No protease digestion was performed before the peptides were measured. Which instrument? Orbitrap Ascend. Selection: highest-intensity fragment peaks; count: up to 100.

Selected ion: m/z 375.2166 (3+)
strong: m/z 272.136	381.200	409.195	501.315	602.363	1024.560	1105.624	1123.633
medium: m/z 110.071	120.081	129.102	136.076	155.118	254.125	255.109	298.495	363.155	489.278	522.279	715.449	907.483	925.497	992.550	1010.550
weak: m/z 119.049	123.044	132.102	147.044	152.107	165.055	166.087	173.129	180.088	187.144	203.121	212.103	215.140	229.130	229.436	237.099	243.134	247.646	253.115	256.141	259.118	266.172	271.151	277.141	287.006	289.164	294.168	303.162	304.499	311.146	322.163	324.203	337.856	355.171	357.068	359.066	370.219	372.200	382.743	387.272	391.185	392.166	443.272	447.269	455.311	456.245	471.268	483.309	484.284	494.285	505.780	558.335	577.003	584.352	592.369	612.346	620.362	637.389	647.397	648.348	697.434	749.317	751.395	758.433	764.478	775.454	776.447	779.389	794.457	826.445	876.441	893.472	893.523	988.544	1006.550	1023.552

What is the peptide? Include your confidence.
DRHLTNRVL, confident, 99%

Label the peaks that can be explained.
  409.195 b3
  602.363 y5
  501.315 y4
  381.200 a3
  272.136 b2
  1123.633 parent
  255.109 b2-NH3
  110.071 H immonium
  715.449 y6
  254.125 b2-H2O
  522.279 b4
  876.441 b7-NH3
  372.200 int(TNR)
  893.472 b7
  392.166 b3-NH3
  584.352 y5-H2O
  484.284 y4-NH3
  132.102 y1
  271.151 int(NR)
  387.272 y3
  697.434 y6-H2O
  391.185 b3-H2O
  494.285 a4
  471.268 int(TNRV)
  215.140 int(LT)
  294.168 int(RH)
  303.162 b5-H2O 2+
  370.219 int(NRV)
  266.172 int(RH-CO)
  187.144 int(LT-CO)

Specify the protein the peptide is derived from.
Hyaluronan synthase 2 (HAS2, Q92819), residues 314 to 322; it is shared, with other genes numbering 1.

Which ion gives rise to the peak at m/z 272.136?
m/z 272.136: b2, the first 2 residues (DR), charge 1+.

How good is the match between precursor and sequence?
From the calculated m/z, 375.2159, an error of +1.9 ppm follows.

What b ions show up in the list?
b2, b3, b4 and b7.